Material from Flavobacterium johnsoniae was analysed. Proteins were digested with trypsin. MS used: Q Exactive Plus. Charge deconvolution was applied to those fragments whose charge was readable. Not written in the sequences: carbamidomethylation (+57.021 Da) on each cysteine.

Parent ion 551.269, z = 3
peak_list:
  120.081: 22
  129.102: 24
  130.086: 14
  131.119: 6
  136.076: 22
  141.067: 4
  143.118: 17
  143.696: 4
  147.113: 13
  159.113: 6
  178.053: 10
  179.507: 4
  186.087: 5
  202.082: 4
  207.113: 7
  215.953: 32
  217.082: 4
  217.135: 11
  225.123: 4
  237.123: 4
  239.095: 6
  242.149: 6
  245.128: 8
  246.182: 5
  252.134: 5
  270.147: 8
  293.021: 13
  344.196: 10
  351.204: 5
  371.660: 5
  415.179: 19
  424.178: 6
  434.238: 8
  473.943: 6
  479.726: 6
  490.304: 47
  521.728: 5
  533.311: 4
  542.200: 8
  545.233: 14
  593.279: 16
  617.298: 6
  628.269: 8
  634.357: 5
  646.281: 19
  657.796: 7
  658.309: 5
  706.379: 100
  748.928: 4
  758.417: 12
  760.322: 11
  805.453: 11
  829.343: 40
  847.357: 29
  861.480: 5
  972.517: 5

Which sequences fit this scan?
DRDSATNSVSEPFVK [firm]

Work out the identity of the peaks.
m/z 147.113: y1
m/z 246.182: y2
m/z 490.304: y4
m/z 706.379: y6
m/z 805.453: y7
m/z 545.233: b5
m/z 646.281: b6
m/z 760.322: b7
m/z 847.357: b8
m/z 424.178: b8^2
m/z 129.102: y1-H2O
m/z 130.086: y1-NH3
m/z 628.269: b6-H2O
m/z 371.660: b7-H2O^2
m/z 829.343: b8-H2O
m/z 415.179: b8-H2O^2
m/z 202.082: int(NS)
m/z 217.082: int(SE)
m/z 217.135: int(PF-CO)
m/z 245.128: int(PF)
m/z 344.196: int(PFV)
m/z 120.081: immonium F